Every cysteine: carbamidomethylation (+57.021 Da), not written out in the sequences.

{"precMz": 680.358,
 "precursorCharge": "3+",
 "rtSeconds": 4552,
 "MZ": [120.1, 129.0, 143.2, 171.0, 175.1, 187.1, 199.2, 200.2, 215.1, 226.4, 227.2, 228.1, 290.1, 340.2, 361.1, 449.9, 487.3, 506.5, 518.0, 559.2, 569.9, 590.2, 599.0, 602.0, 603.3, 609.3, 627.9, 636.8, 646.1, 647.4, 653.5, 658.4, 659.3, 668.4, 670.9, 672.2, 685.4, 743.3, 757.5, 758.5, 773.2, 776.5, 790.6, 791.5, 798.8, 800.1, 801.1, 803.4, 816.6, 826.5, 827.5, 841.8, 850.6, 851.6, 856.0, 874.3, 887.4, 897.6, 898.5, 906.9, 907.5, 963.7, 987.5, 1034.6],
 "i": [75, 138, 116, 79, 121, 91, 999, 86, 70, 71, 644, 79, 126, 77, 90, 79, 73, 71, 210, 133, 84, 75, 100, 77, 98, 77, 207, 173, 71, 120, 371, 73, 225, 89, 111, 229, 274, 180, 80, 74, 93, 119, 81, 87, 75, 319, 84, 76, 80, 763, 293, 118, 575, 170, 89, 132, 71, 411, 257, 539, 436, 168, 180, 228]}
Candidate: ILLTNDDGYHAPGLAALER
How sure: 0.99
Runners-up: -
Formula: C90H143N25O29 | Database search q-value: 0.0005 | Neutral mass: 2038.052 Da | Residues the ladder does not order: G8-Y9, P12-G13, A16-E18
Fragment matches: y1 = 175.1; y5 = 559.2; y6 = 672.2; y8 = 826.5; y9 = 897.6; y10 = 1034.6; y10(2+) = 518.0; y12(2+) = 627.9; y13(2+) = 685.4; y14(2+) = 743.3; y15(2+) = 800.1; y16(2+) = 850.6; y17(2+) = 906.9; y18(2+) = 963.7; b2 = 227.2; b3 = 340.2; b15(2+) = 776.5; b9-H2O = 987.5; a2 = 199.2; y8 13C = 827.5; y9 13C = 898.5

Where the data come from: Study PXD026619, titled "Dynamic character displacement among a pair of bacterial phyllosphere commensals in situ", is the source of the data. The study's record names Rhizobium sp. Leaf68 and Sphingomonas sp. Leaf257. Digest: trypsin. Fragmentation by HCD; spectra measured on Orbitrap Fusion. MS2 resolution: low (0.5 m/z tolerance).